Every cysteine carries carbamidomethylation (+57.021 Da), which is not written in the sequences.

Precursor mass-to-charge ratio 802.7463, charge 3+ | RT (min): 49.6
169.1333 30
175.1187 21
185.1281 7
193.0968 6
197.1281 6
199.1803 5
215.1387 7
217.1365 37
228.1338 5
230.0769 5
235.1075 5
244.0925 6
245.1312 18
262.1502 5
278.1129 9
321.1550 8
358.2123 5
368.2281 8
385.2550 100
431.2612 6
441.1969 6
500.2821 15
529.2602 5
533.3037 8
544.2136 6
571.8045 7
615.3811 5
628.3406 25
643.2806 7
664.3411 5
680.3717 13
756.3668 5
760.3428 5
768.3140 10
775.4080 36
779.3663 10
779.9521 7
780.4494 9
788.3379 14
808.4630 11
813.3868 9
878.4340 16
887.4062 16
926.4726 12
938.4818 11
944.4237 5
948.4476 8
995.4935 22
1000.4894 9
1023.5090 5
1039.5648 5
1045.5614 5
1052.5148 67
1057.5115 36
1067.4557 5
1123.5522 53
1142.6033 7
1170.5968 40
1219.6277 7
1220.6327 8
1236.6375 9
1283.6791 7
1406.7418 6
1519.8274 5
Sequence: IMYDGAHVLGLIAGGYFQDPLR (0.99)
Modifications: none | Chemical formula: C111H168N28O30S | Error: -1.3 ppm | From protein: Serine hydroxymethyltransferase (glyA, O27433) | Residues: 194-215 | Residues whose order the peaks leave open: I1-M2, Y3-H7, G15-Y16, P20-L21
Annotation:
* 175.1187 = y1
* 385.2550 = y3
* 500.2821 = y4
* 628.3406 = y5
* 775.4080 = y6
* 995.4935 = y8
* 1052.5148 = y9
* 1123.5522 = y10
* 1236.6375 = y11
* 1406.7418 = y13
* 1519.8274 = y14
* 245.1312 = b2
* 788.3379 = b7
* 887.4062 = b8
* 1000.4894 = b9
* 1057.5115 = b10
* 529.2602 = b10 2+
* 1170.5968 = b11
* 1283.6791 = b12
* 368.2281 = y3-NH3
* 217.1365 = a2
* 760.3428 = a7
* 1142.6033 = a11
* 185.1281 = IA internal
* 244.0925 = QD internal
* 278.1129 = GGY internal

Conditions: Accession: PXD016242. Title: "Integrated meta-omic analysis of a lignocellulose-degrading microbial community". The digestion used trypsin. MS instrument: Q Exactive | fragmentation: HCD.